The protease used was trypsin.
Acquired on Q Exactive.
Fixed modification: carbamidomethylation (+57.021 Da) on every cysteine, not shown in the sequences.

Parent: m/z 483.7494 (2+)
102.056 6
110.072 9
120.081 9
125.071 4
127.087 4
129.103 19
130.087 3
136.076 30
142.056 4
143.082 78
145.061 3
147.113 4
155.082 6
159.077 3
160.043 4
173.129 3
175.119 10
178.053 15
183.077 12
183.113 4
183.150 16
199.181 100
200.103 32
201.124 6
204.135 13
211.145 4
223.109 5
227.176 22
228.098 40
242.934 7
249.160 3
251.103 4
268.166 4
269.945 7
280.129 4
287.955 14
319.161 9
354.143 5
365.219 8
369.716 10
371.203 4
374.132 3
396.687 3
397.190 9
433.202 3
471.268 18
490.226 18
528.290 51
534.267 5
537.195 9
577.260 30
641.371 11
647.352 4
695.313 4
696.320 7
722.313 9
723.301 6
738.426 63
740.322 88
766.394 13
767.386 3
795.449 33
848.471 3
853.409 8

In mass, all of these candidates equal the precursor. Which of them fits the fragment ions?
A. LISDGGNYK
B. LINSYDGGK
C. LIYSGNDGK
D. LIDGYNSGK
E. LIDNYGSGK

Option: C; peptide: LIYSGNDGK.

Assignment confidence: 99%
Fragment ions:
147.113 y1
204.135 y2
319.161 y3
433.202 y4
490.226 y5
577.260 y6
740.322 y7
853.409 y8
227.176 b2
129.103 y1-18
130.087 y1-17
280.129 y6-18^2
722.313 y7-18
723.301 y7-17
199.181 a2
374.132 internal-SGND
136.076 Y immonium